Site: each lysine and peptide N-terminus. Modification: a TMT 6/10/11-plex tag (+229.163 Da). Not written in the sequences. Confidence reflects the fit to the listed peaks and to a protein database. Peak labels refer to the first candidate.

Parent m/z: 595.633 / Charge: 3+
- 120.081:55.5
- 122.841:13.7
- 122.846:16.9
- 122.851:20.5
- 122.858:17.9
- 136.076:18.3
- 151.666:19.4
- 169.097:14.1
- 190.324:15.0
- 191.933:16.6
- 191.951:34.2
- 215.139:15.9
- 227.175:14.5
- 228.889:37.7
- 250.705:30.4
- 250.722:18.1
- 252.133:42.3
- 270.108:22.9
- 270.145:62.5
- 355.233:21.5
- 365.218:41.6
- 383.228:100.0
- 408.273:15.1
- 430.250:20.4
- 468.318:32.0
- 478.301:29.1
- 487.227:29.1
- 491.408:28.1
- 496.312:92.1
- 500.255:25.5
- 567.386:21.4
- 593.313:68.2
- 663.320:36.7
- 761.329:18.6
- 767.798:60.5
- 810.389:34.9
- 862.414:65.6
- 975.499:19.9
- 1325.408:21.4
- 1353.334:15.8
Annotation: b3 at 593.313, b6 at 862.414, imm(F) at 120.081, y5 at 663.320, y6 at 810.389, y4 at 500.255, int PGD at 270.108, b2 at 430.250, b7 at 975.499, imm(Y) at 136.076
First choice: EAYPGDIFYTHSR, probability 0.99
Calculated mass: 1783.8732 Da | Intensity explained: 29% | Backbone bonds with an ion: 6 of 12 | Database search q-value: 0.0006 | Protein match: ATP synthase subunit alpha (atpA, A0AAP8J1P8) | Measured neutral mass: 1783.877 Da | Stretches of unproven order: E1-A2, P4-D6, T10-R13

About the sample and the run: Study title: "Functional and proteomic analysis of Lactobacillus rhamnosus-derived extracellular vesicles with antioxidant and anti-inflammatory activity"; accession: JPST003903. Species of origin: Lacticaseibacillus rhamnosus. Conditions of this sample: strain: BS-Pro-8 (KCTC 15876BP); material: bacterial vesicles (extracellular vesicles and cell-derived vesicles, pooled); method: TMT 6-plex, nano-LC C18, Orbitrap Exploris 480; tmt channels: extracellular vesicles and cell-derived vesicles. Proteins were cut into peptides with trypsin. MS2 fragmentation method: HCD.